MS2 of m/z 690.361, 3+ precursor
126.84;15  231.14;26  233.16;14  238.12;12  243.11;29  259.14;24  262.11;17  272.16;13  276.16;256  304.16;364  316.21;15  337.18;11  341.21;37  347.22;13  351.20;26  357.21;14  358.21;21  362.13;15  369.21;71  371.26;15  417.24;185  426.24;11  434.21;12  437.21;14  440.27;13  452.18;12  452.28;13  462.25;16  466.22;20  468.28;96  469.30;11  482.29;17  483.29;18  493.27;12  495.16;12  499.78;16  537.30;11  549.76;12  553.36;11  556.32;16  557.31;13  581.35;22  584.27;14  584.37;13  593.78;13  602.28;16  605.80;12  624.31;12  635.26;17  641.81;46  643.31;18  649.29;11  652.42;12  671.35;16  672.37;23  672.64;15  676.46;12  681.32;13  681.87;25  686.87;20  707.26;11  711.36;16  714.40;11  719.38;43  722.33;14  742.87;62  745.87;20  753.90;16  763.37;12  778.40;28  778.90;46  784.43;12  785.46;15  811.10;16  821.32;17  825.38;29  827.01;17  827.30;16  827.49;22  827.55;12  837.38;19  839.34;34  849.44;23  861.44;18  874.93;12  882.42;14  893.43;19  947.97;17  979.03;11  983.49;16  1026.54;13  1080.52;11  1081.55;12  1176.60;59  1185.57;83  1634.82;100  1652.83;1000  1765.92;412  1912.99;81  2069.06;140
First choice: [Carbamidomethyl]-VFIPASLVSDTYEKDLSK
Certainty: 90%
Modifications: carbamidomethylation on the N-terminus
Backbone bonds with an ion: 13 of 17
Observed mass: 2068.061 Da
Fragment matches: 272.16: int ASL, 276.16: a2, 304.16: b2, 347.22: y3, 351.20: y6-H2O++, 357.21: int KDL, 358.21: int FIP, 369.21: int IPAS, 417.24: b3, 462.25: y4, 468.28: int PASLV, 549.76: y9++, 584.27: y10-H2O++, 672.37: b6, 719.38: y6, 742.87: y13++, 778.40: y14++, 778.90: y14++ 13C, 785.46: b7, 874.93: y16-NH3++, 947.97: y17-H2O++, 983.49: y8, 1080.52: y9-H2O, 1185.57: y10, 1634.82: y15-H2O, 1652.83: y15, 1765.92: y16, 1912.99: y17, 2069.06: p

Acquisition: Enzyme used for proteolysis: trypsin.